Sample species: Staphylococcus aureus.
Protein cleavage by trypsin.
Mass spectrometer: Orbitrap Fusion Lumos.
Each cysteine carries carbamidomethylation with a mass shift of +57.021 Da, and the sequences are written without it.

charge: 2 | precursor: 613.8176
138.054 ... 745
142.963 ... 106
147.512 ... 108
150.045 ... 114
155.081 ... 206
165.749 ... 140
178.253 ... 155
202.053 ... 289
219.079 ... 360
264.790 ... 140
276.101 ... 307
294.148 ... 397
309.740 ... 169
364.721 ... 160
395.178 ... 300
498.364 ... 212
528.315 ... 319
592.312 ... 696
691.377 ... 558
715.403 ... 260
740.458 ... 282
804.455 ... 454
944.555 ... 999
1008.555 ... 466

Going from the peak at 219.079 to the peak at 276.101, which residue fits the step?
The match is glycine (G): gap 57.022, residue mass 57.021.

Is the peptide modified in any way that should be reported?
Yes, it is modified: oxidation on M2 and oxidation on M10.

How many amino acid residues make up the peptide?
Residues: 11.

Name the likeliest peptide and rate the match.
AM(+15.99)GFLVGQIM(+15.99)K
Posterior probability: 99%

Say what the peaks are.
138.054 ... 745 [unknown]
142.963 ... 106 [unknown]
147.512 ... 108 [unknown]
150.045 ... 114 [unknown]
155.081 ... 206 [b2-CH4SO]
165.749 ... 140 [unknown]
178.253 ... 155 [unknown]
202.053 ... 289 [unknown]
219.079 ... 360 [b2]
264.790 ... 140 [unknown]
276.101 ... 307 [b3]
294.148 ... 397 [y2]
309.740 ... 169 [unknown]
364.721 ... 160 [unknown]
395.178 ... 300 [unknown]
498.364 ... 212 [unknown]
528.315 ... 319 [y5-CH4SO]
592.312 ... 696 [y5]
691.377 ... 558 [y6]
715.403 ... 260 [unknown]
740.458 ... 282 [unknown]
804.455 ... 454 [y7]
944.555 ... 999 [y9-CH4SO]
1008.555 ... 466 [y9]

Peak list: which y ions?
y2, y5, y6, y7 and y9.